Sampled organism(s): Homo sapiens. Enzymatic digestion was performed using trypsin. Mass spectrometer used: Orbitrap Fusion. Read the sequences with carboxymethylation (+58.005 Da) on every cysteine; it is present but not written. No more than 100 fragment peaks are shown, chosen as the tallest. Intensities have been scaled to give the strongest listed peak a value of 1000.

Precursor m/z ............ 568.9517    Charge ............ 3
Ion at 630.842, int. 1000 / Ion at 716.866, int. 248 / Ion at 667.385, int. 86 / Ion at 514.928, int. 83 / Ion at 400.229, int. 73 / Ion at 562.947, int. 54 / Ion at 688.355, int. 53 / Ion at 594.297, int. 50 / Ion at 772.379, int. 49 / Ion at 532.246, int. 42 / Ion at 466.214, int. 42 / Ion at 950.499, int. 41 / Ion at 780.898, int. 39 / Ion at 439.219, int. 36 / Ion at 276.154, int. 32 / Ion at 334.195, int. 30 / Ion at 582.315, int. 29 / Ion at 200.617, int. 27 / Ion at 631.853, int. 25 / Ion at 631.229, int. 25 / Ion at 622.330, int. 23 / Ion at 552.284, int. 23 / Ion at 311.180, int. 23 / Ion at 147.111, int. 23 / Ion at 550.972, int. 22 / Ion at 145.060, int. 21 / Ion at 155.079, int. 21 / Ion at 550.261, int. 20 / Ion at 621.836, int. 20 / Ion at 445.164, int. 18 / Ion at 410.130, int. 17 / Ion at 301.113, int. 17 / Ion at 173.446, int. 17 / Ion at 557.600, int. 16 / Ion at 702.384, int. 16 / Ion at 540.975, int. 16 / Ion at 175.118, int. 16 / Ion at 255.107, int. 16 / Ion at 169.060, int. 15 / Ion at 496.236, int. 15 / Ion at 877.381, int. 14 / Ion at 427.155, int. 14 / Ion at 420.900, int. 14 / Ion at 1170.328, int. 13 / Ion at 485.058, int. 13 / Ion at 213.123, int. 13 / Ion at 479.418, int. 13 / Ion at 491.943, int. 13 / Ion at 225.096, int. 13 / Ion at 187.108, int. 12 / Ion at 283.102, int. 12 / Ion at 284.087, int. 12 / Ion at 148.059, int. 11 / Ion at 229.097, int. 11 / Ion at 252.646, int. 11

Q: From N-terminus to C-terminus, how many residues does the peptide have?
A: Peptide length = 18 residues.

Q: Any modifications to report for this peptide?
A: Nope.

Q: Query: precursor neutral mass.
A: (m/z − 1.00728) × 3 = 1703.833 Da.

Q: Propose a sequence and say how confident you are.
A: GSQGDPGRPGEPGLPGAR, very high, 99%

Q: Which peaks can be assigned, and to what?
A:
145.06  b2
155.08  int PG
175.12  y1
200.62  y4^2
255.11  b3-H2O
301.11  int QGD
311.18  int PGR
334.20  y7^2
400.23  y4
427.16  b5-H2O
445.16  b5
562.95  p-H2O^3
582.32  y12^2
594.30  int PGRPGE
621.84  y13-H2O^2
622.33  y13-NH3^2
630.84  y13^2
667.39  y7
688.36  y14^2
716.87  y15^2
772.38  y16-NH3^2
780.90  y16^2
950.50  y10